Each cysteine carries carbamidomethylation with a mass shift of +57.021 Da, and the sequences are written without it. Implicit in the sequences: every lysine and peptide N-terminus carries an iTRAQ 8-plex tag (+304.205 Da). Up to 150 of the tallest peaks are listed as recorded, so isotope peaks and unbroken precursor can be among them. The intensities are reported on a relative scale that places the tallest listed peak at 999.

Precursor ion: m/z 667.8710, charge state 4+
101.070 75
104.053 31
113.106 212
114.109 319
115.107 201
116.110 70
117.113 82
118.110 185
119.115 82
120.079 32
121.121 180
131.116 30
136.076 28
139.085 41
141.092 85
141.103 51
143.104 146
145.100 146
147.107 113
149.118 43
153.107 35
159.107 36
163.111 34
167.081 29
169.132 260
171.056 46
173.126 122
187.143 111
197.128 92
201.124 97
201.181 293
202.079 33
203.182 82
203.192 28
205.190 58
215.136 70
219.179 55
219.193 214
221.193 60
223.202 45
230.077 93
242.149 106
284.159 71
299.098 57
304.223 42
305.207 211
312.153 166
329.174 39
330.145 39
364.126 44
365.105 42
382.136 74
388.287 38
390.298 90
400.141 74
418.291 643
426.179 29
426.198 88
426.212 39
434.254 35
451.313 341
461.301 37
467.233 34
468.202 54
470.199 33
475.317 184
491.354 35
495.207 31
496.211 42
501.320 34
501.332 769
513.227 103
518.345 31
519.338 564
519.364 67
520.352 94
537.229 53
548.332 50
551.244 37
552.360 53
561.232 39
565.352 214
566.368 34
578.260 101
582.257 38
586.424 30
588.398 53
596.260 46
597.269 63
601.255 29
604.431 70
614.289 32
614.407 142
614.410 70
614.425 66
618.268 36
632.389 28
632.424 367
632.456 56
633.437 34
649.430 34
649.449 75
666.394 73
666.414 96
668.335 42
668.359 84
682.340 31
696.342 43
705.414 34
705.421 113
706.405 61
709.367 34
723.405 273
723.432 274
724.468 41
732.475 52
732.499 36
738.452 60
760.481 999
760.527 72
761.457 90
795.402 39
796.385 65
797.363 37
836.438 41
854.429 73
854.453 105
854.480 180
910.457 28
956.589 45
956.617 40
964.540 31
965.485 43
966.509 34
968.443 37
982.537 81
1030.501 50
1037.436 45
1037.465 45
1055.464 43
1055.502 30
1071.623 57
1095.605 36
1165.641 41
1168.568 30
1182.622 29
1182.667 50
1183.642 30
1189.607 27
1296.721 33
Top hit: LTLQPVDNSTISLQMGTNK (confidence 99%)
Calculated mass: 2667.4727 Da | Share of listed intensity explained: 56% | Cleavages seen: 13 of 18 | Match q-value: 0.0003 | Source protein: Calponin-3 (Cnn3, Q9DAW9) | Location: 233-251 | Observed mass: 2667.455 Da | Residues the ladder does not order: P5-V6, N8-I11, G16-T17
Peak labels: 101.070 -> Q immonium, 104.053 -> M immonium, 113.106 -> reporter, 114.109 -> reporter, 115.107 -> reporter, 116.110 -> reporter, 117.113 -> reporter, 118.110 -> reporter, 119.115 -> reporter, 121.121 -> reporter, 169.132 -> int(PV-CO), 173.126 -> int(IS-CO), 187.143 -> int(TL-CO), 197.128 -> int(PV), 201.124 -> int(IS), 202.079 -> int(NS), 215.136 -> int(TL), 230.077 -> int(DN), 242.149 -> int(LQ), 312.153 -> int(PVD), 390.298 -> a1, 418.291 -> b1, 426.198 -> int(PVDN), 451.313 -> y1, 491.354 -> a2, 501.332 -> b2-H2O, 513.227 -> int(PVDNS), 519.338 -> b2, 548.332 -> y2-NH3, 565.352 -> y2, 604.431 -> a3, 614.410 -> b3-H2O, 632.424 -> b3, 705.421 -> y4-H2O, 706.405 -> y4-NH3, 723.432 -> y4, 760.481 -> b4, 836.438 -> y5-H2O, 854.480 -> y5, 956.617 -> b6, 965.485 -> y6-NH3, 982.537 -> y6, 1071.623 -> b7, 1095.605 -> y7, 1165.641 -> y8-NH3, 1182.667 -> y8

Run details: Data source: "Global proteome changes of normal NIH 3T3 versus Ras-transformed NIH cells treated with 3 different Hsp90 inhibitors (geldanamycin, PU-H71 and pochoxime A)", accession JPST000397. Taxon: Mus musculus. Conditions of this sample: material: cultured fibroblast cells; time: 24 h treatment; medium: DMEM with 10% fetal bovine serum; mixed in run: normal NIH-3T3 and Ras-transformed NIH-3T3 cells treated with vehicle (DMSO), geldanamycin, PU-H71 or pochoxime A. Cleaved with trypsin. Mass spectrometer used: TripleTOF 5600.